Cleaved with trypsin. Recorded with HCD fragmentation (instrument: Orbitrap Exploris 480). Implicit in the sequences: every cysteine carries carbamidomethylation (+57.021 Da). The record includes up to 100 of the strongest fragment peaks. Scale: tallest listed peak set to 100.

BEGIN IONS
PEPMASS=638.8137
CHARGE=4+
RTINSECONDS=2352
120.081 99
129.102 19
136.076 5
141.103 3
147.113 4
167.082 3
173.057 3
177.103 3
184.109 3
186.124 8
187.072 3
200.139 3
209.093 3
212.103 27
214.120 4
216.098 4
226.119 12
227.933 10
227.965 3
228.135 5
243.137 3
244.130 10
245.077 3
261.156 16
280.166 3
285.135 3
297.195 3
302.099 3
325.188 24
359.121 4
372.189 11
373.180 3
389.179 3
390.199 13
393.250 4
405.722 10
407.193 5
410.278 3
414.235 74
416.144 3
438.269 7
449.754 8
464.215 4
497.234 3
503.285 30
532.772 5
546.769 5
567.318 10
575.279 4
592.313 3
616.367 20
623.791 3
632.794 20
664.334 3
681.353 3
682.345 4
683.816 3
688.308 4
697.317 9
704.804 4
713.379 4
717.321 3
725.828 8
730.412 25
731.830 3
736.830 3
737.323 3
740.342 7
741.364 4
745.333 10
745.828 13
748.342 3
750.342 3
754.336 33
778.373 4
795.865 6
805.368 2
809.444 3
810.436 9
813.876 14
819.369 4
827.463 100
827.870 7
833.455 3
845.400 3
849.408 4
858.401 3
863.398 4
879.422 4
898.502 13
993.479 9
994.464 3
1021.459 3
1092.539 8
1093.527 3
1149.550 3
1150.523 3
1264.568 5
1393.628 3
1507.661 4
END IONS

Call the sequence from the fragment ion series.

Taking the precursor at m/z 638.8137 with its charge of 4+, we get a neutral mass of 2551.226 Da.

Reading the y ions from the C-terminus, with water plus a proton (19.018) as the start:
y1 147.113: +128.095 = K
y2 261.156: +114.043 = N
y3 390.199: +129.043 = E
y4 503.285: +113.086 = L/I
y5 616.367: +113.082 = L/I
y6 730.412: +114.045 = N
y7 827.463: +97.051 = P
y8 898.502: +71.039 = A
End of the y ladder to MH+: 1653.73 = a gap that this step does not resolve

Reading the b ions from the N-terminus, with a proton (1.007) as the start:
b2 244.130: +243.123 = a gap that may be D + K, or R + S (this step gives no order)
b3 407.193: +163.063 = Y
b4 464.215: +57.022 = G
b5 592.313: +128.098 = K
b? 778.373: +186.060 = a gap that may be W, or A + D, or E + G (this step gives no order)
b? 879.422: +101.049 = T
b? 1092.539: +213.117 = a gap that may be G + R, or N + V (this step gives no order)
b? 1149.550: +57.011 = G
b? 1264.568: +115.018 = D
b? 1393.628: +129.060 = E
b? 1507.661: +114.033 = possibly N, or G + G

Joining the ladders at b 1507.661 and y 898.502: 147.08 = F

These singly charged ions give only part of the sequence: {243.123}YGK{186.060}T{213.117}GDE{114.033}FAPNLLENK. Each L may be isoleucine.

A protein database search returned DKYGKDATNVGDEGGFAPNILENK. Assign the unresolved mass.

The gap of 243.123 is DK, calculated 243.122.
The gap of 186.060 is DA, calculated 186.064.
The gap of 213.117 is NV, calculated 213.111.
The gap of 114.033 is GG, calculated 114.043.
Its calculated mass is 2551.219 Da, and the precursor gives 2551.226.

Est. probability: 99%
Assignments: 147.113 is y1 +K; 261.156 is y2 +N; 390.199 is y3 +E; 503.285 is y4 +L; 616.367 is y5 +I; 730.412 is y6 +N; 827.463 is y7 +P; 414.235 is y7++; 898.502 is y8 +A; 449.754 is y8++; 244.130 is b2 +DK; 407.193 is b3 +Y; 464.215 is b4 +G; 592.313 is b5 +K; 778.373 is b7 +DA; 879.422 is b8 +T; 497.234 is b9++ +N; 1092.539 is b10 +V; 546.769 is b10++; 1149.550 is b11 +G; 575.279 is b11++; 1264.568 is b12 +D; 632.794 is b12++; 1393.628 is b13 +E; 697.317 is b13++; 725.828 is b14++ +G; 1507.661 is b15 +G; 754.336 is b15++; 827.870 is b16++ +F; 863.398 is b17++ +A; 129.102 is y1-H2O; 372.189 is y3-H2O; 243.137 is y4-H2O++; 713.379 is y6-NH3; 809.444 is y7-H2O; 810.436 is y7-NH3; 405.722 is y7-NH3++; 226.119 is b2-H2O; 389.179 is b3-H2O; 623.791 is b12-H2O++; 688.308 is b13-H2O++; 717.321 is b14-NH3++; 745.333 is b15-H2O++; 745.828 is b15-NH3++; 173.057 is GD internal; 184.109 is PN-CO internal; 186.124 is GK internal; 187.072 is DA internal; 200.139 is NI-CO internal; 212.103 is PN internal; 214.120 is NV internal; 216.098 is TN internal; 228.135 is NI internal; 245.077 is DE internal; 302.099 is GDE internal; 325.188 is PNI internal; 359.121 is GDEG internal; 438.269 is PNIL internal; 567.318 is PNILE internal; 681.353 is PNILEN internal; 120.081 is imm F; 136.076 is imm Y